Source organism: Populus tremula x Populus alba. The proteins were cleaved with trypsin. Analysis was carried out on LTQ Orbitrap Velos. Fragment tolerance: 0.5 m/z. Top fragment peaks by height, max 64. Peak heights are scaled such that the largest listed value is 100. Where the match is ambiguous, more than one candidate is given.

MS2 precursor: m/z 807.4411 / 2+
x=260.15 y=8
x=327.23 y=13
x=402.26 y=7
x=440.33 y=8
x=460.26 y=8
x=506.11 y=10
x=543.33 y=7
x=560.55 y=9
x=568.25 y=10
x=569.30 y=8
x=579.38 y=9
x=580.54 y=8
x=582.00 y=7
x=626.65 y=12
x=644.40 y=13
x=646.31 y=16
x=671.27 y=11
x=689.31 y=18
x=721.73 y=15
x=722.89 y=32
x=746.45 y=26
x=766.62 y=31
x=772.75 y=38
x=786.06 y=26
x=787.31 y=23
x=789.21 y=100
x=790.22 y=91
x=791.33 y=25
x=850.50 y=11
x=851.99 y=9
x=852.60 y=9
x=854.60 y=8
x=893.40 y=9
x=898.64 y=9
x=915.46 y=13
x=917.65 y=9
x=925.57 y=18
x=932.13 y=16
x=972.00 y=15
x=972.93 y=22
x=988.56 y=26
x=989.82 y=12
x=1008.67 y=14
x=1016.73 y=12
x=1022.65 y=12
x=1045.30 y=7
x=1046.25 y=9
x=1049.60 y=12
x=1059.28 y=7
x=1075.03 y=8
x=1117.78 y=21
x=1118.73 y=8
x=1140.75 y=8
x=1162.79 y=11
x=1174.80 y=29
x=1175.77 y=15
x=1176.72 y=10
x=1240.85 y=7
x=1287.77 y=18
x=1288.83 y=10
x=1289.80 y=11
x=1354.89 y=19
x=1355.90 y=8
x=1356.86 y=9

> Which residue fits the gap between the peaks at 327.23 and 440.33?
The observed gap, 113.10, agrees with the residue mass of leucine or isoleucine (L/I), 113.08.

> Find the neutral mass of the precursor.
Result 1612.868 Da; calc: (m/z − 1.00728) × 2.

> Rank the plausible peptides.
INVIGEAIDEKGDLK (99%)

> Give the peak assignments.
| m/z | ion |
|---|---|
| 260.15 | y2 |
| 560.55 | y5 |
| 689.31 | y6 |
| 917.65 | y8 |
| 988.56 | y9 |
| 1117.78 | y10 |
| 1174.80 | y11 |
| 1287.77 | y12 |
| 644.40 | y12(2+) |
| 327.23 | b3 |
| 440.33 | b4 |
| 626.65 | b6 |
| 925.57 | b9 |
| 1354.89 | b13 |
| 543.33 | y5-NH3 |
| 1118.73 | y10 M+1 |
| 1175.77 | y11 M+1 |
| 1288.83 | y12 M+1 |
| 1355.90 | b13 M+1 |